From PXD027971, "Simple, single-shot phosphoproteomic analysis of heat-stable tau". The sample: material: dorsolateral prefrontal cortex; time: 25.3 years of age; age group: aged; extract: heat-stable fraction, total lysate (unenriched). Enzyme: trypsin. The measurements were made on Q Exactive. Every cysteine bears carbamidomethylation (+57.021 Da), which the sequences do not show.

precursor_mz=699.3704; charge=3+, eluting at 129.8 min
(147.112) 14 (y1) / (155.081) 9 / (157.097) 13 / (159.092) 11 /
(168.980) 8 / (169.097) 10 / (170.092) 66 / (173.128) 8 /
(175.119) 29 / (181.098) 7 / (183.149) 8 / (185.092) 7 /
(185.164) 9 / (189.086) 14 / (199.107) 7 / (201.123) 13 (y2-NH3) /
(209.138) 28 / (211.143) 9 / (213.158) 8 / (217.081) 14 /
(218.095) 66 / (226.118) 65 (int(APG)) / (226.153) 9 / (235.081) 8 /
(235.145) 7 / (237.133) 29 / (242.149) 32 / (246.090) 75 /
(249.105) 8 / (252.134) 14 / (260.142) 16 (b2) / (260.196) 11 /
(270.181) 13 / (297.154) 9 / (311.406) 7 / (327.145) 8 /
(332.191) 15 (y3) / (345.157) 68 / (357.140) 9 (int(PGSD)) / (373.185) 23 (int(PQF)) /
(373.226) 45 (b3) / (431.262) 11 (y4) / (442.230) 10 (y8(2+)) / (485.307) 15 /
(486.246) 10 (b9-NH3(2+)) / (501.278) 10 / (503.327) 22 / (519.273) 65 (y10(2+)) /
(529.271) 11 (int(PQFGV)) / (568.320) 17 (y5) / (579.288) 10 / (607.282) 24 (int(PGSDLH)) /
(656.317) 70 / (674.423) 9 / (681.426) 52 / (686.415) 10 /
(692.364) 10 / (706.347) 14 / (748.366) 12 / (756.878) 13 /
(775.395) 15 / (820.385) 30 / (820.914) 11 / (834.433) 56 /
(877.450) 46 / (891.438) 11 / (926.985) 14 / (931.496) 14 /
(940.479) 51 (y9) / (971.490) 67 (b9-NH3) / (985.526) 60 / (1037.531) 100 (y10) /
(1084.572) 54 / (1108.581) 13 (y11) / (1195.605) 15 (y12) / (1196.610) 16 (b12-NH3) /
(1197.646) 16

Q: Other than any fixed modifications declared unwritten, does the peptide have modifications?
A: No, none.

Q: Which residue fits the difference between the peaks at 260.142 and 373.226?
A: Observed difference: 113.084. Matching residue: leucine or isoleucine (L/I). Residue mass: 113.084.

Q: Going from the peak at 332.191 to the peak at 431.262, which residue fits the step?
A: Spacing 99.071 -> valine (V), residue mass 99.068.

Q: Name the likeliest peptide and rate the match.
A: MKLPQFGVSAPGSDLHVNAK
ID confidence: 0.99
Runners-up: n/a

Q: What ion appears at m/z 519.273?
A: m/z 519.273 represents y10(2+), namely the last 10 residues (PGSDLHVNAK), charge 2+.

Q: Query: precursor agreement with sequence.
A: The calculated m/z equals 699.3701; accordingly, the error equals +0.4 ppm.

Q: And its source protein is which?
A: AHNAK nucleoprotein (AHNAK, A0A5F7ZZ82, Macaca mulatta), residues 5428 to 5447.

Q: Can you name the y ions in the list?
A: y1, y3, y4, y5, y8, y9, y10, y11 and y12.